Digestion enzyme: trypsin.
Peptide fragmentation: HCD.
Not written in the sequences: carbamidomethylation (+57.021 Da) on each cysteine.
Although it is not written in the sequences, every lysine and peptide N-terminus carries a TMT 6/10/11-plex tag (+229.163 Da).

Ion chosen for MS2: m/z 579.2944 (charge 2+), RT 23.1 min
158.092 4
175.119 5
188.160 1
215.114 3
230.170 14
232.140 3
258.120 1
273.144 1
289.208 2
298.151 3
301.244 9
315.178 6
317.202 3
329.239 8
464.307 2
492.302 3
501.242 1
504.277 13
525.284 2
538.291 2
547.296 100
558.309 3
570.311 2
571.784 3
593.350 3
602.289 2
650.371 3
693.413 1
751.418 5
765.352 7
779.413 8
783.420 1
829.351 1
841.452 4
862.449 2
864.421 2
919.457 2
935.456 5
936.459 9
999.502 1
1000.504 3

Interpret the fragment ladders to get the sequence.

The precursor at m/z 579.2944, charge 2+, has a neutral mass of 1156.574 Da.

Start at 19.018 (water plus a proton) and follow the y series from the C-terminus:
y1 175.119: +156.101 = R
y2 232.140: +57.021 = G
y? 829.351: +597.211 = residues not identified by this step
Final y -> MH+: 328.23 = V with the terminal +229.16

b ladder, starting at 1.007 for a proton, read from the N-terminus:
b1 329.239: +328.232 = V with the terminal +229.16
b2 492.302: +163.063 = Y
b3 593.350: +101.048 = T
b4 650.371: +57.021 = G
b5 779.413: +129.042 = E
Gap from the last b ion to MH+ - H2O: 360.16 = residues not identified by this step

From b 779.413, y 232.140 and the neutral mass: 147.04 = M(+15.99)

VYTGEM[+15.9949]GR, calculated mass 1156.575 Da, is the peptide that was matched.

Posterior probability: 0.99
Explained peaks: 547.30 [parent-64^2], 230.17 [tag ion], 301.24 [a1], 779.41 [b5], 329.24 [b1], 765.35 [y7-64], 315.18 [y3-64], 751.42 [a5], 175.12 [y1], 158.09 [y1-17], 650.37 [b4], 492.30 [b2], 215.11 [y2-17], 593.35 [b3], 232.14 [y2], 602.29 [y6-64], 862.45 [b6-64], 464.31 [a2], 829.35 [y7], 501.24 [y5-64]